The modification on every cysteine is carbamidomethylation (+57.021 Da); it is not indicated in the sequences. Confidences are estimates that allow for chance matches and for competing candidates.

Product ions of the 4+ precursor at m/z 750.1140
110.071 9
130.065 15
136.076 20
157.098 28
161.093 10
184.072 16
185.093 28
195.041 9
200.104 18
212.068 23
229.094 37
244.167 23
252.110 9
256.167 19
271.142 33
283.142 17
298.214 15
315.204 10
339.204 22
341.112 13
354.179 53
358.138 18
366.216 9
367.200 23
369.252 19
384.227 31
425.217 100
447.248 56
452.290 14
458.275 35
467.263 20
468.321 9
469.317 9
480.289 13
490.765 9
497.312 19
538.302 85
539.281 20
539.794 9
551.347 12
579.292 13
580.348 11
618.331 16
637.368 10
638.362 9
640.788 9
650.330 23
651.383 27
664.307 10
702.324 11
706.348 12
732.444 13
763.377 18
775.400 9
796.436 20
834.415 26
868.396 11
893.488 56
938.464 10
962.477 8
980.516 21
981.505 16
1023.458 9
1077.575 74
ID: NNEGTYYTSVHNPLSGSVPSPSASHVAPK (prob. 90%)
Molecular formula: C130H197N37O45
Calculated monoisotopic mass: 2996.4264 Da
Precursor error: +0.2 ppm
Explained intensity: 37%
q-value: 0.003
Protein: Ceruloplasmin (LOC113918504, A0A6J2CL08)
Location: 484-512
Organism: Zalophus californianus
Measured neutral mass: 2996.427 Da
Order not fixed by the main ion series: G4-V18, S22-A23, S24-V26, P28-K29
Annotation:
244.167: y2
315.204: y3
638.362: y6
796.436: y8
893.488: y9
447.248: y9^2
980.516: y10
490.765: y10^2
1077.575: y11
229.094: b2
358.138: b3
212.068: b2-17
341.112: b3-17
425.217: internal-TSVH
579.292: internal-PSASHV
110.071: imm(H)
136.076: imm(Y)

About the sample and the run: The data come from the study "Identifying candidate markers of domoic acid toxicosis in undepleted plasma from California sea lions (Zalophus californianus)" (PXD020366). Taxonomy: Zalophus californianus. Conditions of this sample: material: plasma, undepleted. Protein digestion was performed with trypsin. Measured on Orbitrap Fusion Lumos.